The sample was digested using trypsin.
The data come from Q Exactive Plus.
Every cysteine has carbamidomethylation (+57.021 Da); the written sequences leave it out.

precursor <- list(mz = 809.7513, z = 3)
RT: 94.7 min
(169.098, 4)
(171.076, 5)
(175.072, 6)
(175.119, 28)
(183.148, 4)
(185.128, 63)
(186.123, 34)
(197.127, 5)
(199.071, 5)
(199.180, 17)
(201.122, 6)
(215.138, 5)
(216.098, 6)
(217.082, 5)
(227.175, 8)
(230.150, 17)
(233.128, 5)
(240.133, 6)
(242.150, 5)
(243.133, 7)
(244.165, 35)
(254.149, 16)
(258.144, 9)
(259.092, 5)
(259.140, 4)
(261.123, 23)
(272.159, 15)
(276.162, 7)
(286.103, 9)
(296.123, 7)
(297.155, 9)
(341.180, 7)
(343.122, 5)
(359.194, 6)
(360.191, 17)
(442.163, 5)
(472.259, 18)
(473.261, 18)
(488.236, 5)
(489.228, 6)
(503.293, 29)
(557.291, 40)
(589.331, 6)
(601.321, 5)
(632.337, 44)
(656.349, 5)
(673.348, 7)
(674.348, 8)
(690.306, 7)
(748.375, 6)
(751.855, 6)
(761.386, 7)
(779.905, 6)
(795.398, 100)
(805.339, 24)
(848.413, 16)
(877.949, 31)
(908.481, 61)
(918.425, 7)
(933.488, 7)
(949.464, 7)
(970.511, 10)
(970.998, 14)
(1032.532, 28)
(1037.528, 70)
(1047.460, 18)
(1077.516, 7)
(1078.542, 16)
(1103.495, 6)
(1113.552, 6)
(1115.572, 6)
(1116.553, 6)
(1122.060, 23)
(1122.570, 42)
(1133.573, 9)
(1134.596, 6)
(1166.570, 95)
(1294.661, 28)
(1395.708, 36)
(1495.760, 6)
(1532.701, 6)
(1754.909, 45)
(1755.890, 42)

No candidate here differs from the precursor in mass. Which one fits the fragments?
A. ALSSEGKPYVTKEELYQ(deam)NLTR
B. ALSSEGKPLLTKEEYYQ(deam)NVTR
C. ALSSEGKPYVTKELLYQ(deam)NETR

The answer is A. The b and y ion matches total 22 for A, 12 for B and 18 for C.

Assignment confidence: 98%
Annotation:
m/z 795.398: y6
m/z 1166.570: y9
m/z 1037.528: y8
m/z 185.128: b2
m/z 908.481: y7
m/z 1754.909: y14
m/z 632.337: y5
m/z 1122.570: y19(2+) 13C
m/z 1395.708: y11
m/z 244.165: a3
m/z 186.123: y3-H2O(2+)
m/z 877.949: y14(2+)
m/z 503.293: y4
m/z 175.119: y1
m/z 1032.532: b10
m/z 1294.661: y10
m/z 261.123: internal PY
m/z 1122.060: y19(2+)
m/z 230.150: internal TK
m/z 360.191: internal PYV
m/z 254.149: b3-H2O
m/z 1078.542: y18(2+)
m/z 272.159: b3
m/z 970.511: y16(2+)
m/z 258.144: internal KE
m/z 1133.573: b11
m/z 673.348: b7
m/z 933.488: y15-NH3(2+)
m/z 243.133: internal EL
m/z 276.162: y2
m/z 341.180: b4-H2O
m/z 201.122: internal LS
m/z 1113.552: y19-NH3(2+)
m/z 1116.553: b11-NH3
m/z 589.331: internal PYVTK
m/z 1115.572: b11-H2O
m/z 175.072: internal SS
m/z 359.194: b4
m/z 240.133: internal KE-H2O
m/z 748.375: y19(3+)
m/z 217.082: internal SE
m/z 259.092: internal EE
m/z 199.071: internal SE-H2O
m/z 215.138: internal LT
m/z 488.236: b5
m/z 197.127: internal LT-H2O
m/z 233.128: internal PY-CO
m/z 259.140: y2-NH3